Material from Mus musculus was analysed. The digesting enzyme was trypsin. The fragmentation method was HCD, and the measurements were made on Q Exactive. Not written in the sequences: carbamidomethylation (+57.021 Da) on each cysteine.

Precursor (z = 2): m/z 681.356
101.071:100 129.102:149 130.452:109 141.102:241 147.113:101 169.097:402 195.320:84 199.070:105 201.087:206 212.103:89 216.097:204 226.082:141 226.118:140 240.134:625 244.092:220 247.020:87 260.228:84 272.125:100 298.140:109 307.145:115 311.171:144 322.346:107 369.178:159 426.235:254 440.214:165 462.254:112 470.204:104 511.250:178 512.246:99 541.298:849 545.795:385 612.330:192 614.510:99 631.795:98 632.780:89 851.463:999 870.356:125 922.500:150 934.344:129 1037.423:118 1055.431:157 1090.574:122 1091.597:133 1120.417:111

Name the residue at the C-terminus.
Lysine (K)

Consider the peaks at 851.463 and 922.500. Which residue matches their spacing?
They sit 71.037 apart, and that matches alanine (A) (residue mass 71.037).

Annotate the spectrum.
* 129.102 = y1-H2O
* 141.102 = internal AP-CO
* 147.113 = y1
* 169.097 = internal AP
* 201.087 = b2
* 240.134 = internal AAP
* 272.125 = b3
* 298.140 = internal PAE
* 311.171 = internal AAPA
* 369.178 = b4
* 426.235 = y9^2+
* 440.214 = b5
* 511.250 = b6
* 541.298 = y5
* 545.795 = y12^2+
* 612.330 = y6
* 851.463 = y9
* 922.500 = y10

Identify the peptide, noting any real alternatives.
EAAPAAPAAAPPAEK
Match probability: 98%